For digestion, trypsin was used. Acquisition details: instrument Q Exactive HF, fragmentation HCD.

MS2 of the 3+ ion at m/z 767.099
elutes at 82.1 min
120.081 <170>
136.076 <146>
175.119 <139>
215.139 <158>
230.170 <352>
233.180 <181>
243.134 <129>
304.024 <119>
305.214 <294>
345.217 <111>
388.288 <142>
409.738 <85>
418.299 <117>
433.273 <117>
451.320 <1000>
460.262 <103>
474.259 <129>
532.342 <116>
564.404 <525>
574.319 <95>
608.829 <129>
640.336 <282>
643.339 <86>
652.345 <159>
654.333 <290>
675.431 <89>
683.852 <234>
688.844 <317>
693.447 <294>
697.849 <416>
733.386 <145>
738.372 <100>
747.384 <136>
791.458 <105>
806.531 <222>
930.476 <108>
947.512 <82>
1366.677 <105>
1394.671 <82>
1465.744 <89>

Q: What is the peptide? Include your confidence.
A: (+304.21)-IRDEELSC(+57.02)SVLELK(+304.21)
Conf.: 99%

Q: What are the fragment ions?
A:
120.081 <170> [?]
136.076 <146> [?]
175.119 <139> [?]
215.139 <158> [internal EL-CO]
230.170 <352> [?]
233.180 <181> [?]
243.134 <129> [internal EL]
304.024 <119> [?]
305.214 <294> [tag ion]
345.217 <111> [b3++]
388.288 <142> [?]
409.738 <85> [b4++]
418.299 <117> [b1]
433.273 <117> [?]
451.320 <1000> [y1]
460.262 <103> [?]
474.259 <129> [b5++]
532.342 <116> [?]
564.404 <525> [y2]
574.319 <95> [b7++]
608.829 <129> [?]
640.336 <282> [?]
643.339 <86> [?]
652.345 <159> [?]
654.333 <290> [b8++]
675.431 <89> [y3-H2O]
683.852 <234> [?]
688.844 <317> [b9-H2O++]
693.447 <294> [y3]
697.849 <416> [b9++]
733.386 <145> [?]
738.372 <100> [b10-H2O++]
747.384 <136> [b10++]
791.458 <105> [?]
806.531 <222> [y4]
930.476 <108> [?]
947.512 <82> [b5]
1366.677 <105> [?]
1394.671 <82> [?]
1465.744 <89> [?]

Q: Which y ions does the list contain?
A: y1, y2, y3 and y4.

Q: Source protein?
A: Serine protease inhibitor A3K (Serpina3k, P05545), residues 250 to 263.

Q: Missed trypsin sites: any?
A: Missed cleavages: 1; C-terminal to R2.